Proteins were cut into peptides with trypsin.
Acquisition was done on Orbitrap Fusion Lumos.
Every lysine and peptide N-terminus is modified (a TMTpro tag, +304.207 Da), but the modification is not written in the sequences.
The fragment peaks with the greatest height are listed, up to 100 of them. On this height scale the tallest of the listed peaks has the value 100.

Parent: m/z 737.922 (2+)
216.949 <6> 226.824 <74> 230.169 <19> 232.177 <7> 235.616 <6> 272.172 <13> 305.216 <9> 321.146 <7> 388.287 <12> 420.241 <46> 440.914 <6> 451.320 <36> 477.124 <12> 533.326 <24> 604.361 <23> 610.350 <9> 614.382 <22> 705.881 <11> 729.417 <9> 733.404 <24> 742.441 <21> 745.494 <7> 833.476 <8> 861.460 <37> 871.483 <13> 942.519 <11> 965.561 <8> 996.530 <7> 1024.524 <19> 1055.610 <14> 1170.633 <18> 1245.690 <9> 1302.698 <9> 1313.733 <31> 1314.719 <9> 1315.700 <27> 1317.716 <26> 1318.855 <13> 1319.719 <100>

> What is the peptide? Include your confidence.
{"DIAEQYK": "99%"}

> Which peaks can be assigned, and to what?
y1 451.320; y2 614.382; y3 742.441; y4 871.483; y5 942.519; y6 1055.610; b1 420.241; b2 533.326; b3 604.361; b4 733.404; b5 861.460; b6 1024.524; a6 996.530; whole tag 305.216